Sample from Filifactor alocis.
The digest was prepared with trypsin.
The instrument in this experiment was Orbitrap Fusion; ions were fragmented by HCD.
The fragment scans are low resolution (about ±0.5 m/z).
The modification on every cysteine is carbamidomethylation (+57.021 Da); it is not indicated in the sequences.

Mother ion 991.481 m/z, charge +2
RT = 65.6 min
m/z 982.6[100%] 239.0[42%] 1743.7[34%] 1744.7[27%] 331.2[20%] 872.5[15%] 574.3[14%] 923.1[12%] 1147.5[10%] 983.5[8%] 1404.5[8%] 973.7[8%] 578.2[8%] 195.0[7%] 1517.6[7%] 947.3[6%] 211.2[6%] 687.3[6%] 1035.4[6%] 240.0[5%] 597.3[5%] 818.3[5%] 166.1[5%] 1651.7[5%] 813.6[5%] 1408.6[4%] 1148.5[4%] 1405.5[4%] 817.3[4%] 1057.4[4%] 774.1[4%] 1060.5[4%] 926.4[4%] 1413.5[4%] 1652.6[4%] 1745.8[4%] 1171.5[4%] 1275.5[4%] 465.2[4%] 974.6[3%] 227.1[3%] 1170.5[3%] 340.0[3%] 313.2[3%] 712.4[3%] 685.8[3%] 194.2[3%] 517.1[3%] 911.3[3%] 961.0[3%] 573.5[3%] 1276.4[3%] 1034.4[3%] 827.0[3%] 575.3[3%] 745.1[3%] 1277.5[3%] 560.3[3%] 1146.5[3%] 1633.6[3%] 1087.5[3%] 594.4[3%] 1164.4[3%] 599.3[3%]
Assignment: HTPEIEQSIEMIGGEPSK
Est. probability: 99%
PTMs: none | Formula: C84H136N22O31S | Calculated mass: 1980.9463 Da | Share of listed intensity explained: 72% | Bonds covered: 13 of 17 | Species: Filifactor alocis
Fragment assignments: 239.0: b2, 331.2: y3, 517.1: y5, 560.3: b5-H2O, 574.3: y6 or y11²⁺, 578.2: b5, 687.3: y7, 817.3: b7-H2O, 872.5: y16²⁺, 923.1: y17²⁺, 947.3: y9, 982.6: p-H2O²⁺, 1035.4: b9, 1060.5: y10, 1146.5: b10-H2O, 1147.5: y11, 1148.5: y11+i, 1164.4: b10, 1275.5: y12, 1276.4: y12+i, 1404.5: y13, 1405.5: y13+i, 1408.6: b12, 1517.6: y14, 1633.6: b15-H2O, 1651.7: b15, 1652.6: b15+i, 1743.7: y16, 1744.7: y16+i